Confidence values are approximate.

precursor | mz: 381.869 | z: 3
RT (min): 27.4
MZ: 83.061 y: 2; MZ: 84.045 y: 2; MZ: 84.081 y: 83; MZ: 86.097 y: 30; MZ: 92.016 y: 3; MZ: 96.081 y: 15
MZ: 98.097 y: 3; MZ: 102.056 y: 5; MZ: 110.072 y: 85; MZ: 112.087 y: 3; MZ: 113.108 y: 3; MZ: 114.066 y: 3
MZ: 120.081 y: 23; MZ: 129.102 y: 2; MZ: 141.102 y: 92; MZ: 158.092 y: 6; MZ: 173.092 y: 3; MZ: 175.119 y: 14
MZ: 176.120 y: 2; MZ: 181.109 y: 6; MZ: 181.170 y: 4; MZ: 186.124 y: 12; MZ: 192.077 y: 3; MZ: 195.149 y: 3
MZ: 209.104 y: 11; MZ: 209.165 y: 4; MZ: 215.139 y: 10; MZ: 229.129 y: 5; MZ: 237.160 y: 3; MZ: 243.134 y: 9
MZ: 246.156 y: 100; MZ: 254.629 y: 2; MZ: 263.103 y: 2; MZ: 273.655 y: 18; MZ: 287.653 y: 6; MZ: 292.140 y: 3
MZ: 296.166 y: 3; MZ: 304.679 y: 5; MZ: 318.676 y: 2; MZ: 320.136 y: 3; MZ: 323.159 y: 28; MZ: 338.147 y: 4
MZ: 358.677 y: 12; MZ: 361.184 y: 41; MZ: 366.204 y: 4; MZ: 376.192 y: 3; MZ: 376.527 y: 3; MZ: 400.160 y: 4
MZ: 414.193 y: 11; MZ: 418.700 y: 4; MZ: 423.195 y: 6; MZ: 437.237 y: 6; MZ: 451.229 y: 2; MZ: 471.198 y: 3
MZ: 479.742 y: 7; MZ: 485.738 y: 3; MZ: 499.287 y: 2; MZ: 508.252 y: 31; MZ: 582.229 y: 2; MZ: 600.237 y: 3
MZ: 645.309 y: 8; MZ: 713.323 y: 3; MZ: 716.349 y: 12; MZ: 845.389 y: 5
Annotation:
ion	m/z
y(1) +R	175.119
y(2) +A	246.156
y(3) +D	361.184
y(4) +F	508.252
y(4)^2+	254.629
y(5) +H	645.309
y(5)^2+	323.159
y(6) +A	716.349
y(6)^2+	358.677
y(7) +E	845.389
y(7)^2+	423.195
y(8)^2+ +I	479.742
b(1) +(+57.02)-K	186.124
b(4) +IEA	499.287
b(5)^2+ +H	318.676
y(1)-NH3	158.092
y(2)-NH3	229.129
y(7)-H2O^2+	414.193
b(2)-H2O^2+	141.102
prec-NH3^3+	376.192
internal AH-CO	181.109
internal AH	209.104
internal IE-CO	215.139
internal IE	243.134
internal FD	263.103
internal EAH-H2O	320.136
internal EAH	338.147
internal HFD	400.160
internal IEAH	451.229
internal AHFD	471.198
immonium E-H2O	84.045
immonium K-NH3	84.081
immonium L/I	86.097
immonium E	102.056
immonium H	110.072
immonium R-NH3	112.087
immonium F	120.081
prec-NH3^3+ 13C	376.527
Shortlist: {"(+57.02)-KIEAHFDAR": 0.70, "K(+57.02)IEAHFDAR": 0.15}
Measured neutral mass: 1142.585 Da

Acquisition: Species of origin: Sus scrofa domesticus. Protein digestion was performed with trypsin. Data were collected with HCD fragmentation on Q Exactive HF.